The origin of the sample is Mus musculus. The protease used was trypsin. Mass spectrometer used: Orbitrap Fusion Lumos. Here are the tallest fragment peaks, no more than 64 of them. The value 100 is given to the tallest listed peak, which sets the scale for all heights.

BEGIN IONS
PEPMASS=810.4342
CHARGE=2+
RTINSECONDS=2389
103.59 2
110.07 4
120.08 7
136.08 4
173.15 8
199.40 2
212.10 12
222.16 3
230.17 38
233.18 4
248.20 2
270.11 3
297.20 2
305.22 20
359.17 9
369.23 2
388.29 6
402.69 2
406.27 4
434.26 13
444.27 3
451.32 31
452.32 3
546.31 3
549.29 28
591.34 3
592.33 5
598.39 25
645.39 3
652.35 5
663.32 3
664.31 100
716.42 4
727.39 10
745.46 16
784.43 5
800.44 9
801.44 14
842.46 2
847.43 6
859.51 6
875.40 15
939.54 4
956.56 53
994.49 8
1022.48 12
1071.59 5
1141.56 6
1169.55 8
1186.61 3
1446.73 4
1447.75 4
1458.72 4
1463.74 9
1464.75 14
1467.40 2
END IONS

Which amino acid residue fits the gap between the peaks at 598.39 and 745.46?
Spacing 147.07 -> phenylalanine (F), residue mass 147.07.

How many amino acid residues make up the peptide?
Residue count: 8.

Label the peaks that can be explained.
451.32 -> y1 +K(tmtpro) | 598.39 -> y2 +F | 745.46 -> y3 +F | 859.51 -> y4 +N | 956.56 -> y5 +P | 1071.59 -> y6 +D | 1186.61 -> y7 +D | 434.26 -> b1 +(tmtpro)-E | 549.29 -> b2 +D | 664.31 -> b3 +D | 875.40 -> b5 +PN | 1022.48 -> b6 +F | 1169.55 -> b7 +F | 939.54 -> y5-NH3 | 406.27 -> a1 | 994.49 -> a6 | 1141.56 -> a7 | 801.44 -> p-H2O(2+) | 212.10 -> int. PN | 359.17 -> int. PNF | 120.08 -> immonium F | 305.22 -> cleaved tag

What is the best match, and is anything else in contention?
(tmtpro)-EDDPNFFK(tmtpro) - 99%